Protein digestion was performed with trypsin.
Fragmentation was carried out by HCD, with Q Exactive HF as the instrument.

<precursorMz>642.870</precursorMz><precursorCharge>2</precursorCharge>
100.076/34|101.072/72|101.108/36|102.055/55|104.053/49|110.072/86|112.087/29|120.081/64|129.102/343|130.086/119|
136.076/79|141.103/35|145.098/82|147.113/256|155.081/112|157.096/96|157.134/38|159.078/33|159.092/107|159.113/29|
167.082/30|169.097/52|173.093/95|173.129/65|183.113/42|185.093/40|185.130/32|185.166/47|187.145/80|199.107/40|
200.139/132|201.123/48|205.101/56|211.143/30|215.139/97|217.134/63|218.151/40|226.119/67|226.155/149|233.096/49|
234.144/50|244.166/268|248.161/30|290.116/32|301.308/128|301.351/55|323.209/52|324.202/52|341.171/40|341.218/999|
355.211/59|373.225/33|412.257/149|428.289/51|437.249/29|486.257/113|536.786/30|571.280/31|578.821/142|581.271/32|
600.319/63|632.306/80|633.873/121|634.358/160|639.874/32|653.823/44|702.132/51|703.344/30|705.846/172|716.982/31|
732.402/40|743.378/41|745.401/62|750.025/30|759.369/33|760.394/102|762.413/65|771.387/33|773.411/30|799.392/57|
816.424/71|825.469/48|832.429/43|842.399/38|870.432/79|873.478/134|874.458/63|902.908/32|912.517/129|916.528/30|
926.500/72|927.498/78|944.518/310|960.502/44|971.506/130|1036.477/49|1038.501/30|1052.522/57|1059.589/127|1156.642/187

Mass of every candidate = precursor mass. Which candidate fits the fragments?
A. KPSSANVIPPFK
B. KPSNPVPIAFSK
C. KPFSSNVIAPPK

C; KPFSSNVIAPPK.

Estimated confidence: 99%
Explained peaks: 101.108 [a1], 120.081 [immonium F], 129.102 [y1-H2O], 130.086 [y1-NH3], 141.103 [int AP-CO], 147.113 [y1], 157.134 [int IA-CO], 169.097 [int AP], 185.130 [int IA], 226.155 [b2], 244.166 [y2], 323.209 [y3-H2O], 341.218 [y3], 355.211 [b3-H2O], 373.225 [b3], 412.257 [y4], 437.249 [b8++], 578.821 [y11++], 632.306 [int PFSSNV], 633.873 [precursor-H2O++], 634.358 [precursor-NH3++], 732.402 [a7], 743.378 [b7-NH3], 760.394 [b7], 825.469 [y8], 873.478 [b8], 912.517 [y9], 916.528 [a9], 926.500 [b9-H2O], 927.498 [b9-NH3], 944.518 [b9], 1059.589 [y10], 1156.642 [y11]